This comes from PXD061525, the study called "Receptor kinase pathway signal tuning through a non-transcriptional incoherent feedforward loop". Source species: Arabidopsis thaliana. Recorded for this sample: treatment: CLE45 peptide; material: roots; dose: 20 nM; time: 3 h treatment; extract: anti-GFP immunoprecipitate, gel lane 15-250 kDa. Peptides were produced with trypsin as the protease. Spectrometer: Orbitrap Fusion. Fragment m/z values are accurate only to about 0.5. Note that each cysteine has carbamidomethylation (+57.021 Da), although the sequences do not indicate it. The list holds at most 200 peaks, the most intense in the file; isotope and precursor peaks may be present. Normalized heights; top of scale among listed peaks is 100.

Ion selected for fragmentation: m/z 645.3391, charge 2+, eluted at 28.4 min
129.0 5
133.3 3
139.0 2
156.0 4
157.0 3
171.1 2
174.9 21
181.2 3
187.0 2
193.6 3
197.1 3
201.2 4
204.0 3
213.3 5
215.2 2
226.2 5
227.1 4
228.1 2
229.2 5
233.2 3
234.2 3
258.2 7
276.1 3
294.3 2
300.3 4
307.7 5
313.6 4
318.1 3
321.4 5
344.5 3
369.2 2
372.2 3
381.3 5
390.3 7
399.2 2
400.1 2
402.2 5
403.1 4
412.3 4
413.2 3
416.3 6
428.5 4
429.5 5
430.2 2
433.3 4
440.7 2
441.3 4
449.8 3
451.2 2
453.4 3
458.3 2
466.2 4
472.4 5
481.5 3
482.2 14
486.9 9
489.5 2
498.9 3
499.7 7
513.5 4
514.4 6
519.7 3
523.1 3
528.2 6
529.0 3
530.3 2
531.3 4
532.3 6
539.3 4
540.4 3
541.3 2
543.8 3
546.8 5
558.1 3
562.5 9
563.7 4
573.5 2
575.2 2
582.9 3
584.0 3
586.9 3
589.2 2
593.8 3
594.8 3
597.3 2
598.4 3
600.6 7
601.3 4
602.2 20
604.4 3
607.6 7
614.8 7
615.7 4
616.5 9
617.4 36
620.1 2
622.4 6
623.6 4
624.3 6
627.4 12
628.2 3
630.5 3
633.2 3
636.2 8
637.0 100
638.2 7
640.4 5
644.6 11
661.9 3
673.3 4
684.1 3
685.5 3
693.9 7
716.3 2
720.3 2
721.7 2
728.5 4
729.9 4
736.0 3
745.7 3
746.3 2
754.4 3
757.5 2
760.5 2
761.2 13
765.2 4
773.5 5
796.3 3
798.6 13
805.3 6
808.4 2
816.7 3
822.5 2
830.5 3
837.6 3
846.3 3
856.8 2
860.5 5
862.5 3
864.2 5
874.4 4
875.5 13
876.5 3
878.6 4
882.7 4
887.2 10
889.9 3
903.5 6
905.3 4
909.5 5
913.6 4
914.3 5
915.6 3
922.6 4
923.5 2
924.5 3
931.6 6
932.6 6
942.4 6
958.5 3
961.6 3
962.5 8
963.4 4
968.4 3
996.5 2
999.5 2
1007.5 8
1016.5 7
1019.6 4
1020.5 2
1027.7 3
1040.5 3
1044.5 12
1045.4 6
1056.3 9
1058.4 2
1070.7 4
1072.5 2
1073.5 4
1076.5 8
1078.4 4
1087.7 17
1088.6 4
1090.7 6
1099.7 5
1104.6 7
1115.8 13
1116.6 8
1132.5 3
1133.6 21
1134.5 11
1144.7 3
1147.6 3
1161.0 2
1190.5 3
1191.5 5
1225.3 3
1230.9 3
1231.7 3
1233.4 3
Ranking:
  RGGPNYQTGLAR - 99%
Elemental formula: C54H88N20O17; Theoretical neutral mass: 1288.6636 Da; Precursor error: +0.0 ppm; Intensity explained: 11%; Bond coverage: 6 of 11; Measured neutral mass: 1288.664 Da
Identified fragments: y1 (174.9) | b2-NH3 (197.1) | y4 (416.3) | b5 (482.2) | y6-H2O or b6-H2O (627.4) | b8 (874.4) | b10 (1044.5) | b10 iso1 (1045.4) | y10 (1076.5) | y11 (1133.6) | y11 iso1 (1134.5)